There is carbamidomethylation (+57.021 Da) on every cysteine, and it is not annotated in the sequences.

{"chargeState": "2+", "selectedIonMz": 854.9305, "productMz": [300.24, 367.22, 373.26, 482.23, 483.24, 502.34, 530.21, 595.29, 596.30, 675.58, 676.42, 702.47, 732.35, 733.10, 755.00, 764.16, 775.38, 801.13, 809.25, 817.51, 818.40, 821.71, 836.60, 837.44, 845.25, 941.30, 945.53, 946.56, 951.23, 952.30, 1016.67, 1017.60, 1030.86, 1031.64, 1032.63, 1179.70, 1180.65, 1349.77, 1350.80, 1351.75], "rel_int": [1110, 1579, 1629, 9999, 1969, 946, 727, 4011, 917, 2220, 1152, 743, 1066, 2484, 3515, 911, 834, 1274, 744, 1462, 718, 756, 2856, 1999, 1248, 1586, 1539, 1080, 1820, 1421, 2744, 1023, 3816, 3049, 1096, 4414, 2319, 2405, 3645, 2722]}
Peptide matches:
#1 LSDDVYAQDSIELLK [firm]
Modified residues: none | Formula: C75H121N17O28 | Mass error: -6.0 ppm | Explained intensity: 28% | Backbone bonds with an ion: 8 of 14 | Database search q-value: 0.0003 | Taxon: Chlamydomonas reinhardtii | Residues whose order the peaks leave open: L1-S2, D3-V5, S10-I11, L13-K15
Labelled peaks: y3 373.26, y4 502.34, b5 530.21, y6 702.47, y13²⁺ 755.00, y7 817.51, y7 iso1 818.40, y8 945.53, y8 iso1 946.56, y9 1016.67, y9 iso1 1017.60, y10 1179.70, y10 iso1 1180.65

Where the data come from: Species of origin: Chlamydomonas reinhardtii. The sample: run type: fraction series; strain: UTEX 2337 (cell wall-less); material: whole cells; extract: nuclear extract (CelLytic PN kit); method: size exclusion fractionation (BioSep-SEC-s4000), Orbitrap Fusion; fraction: 34. The enzyme used for digestion was trypsin. Fragment tolerance: 0.5 m/z.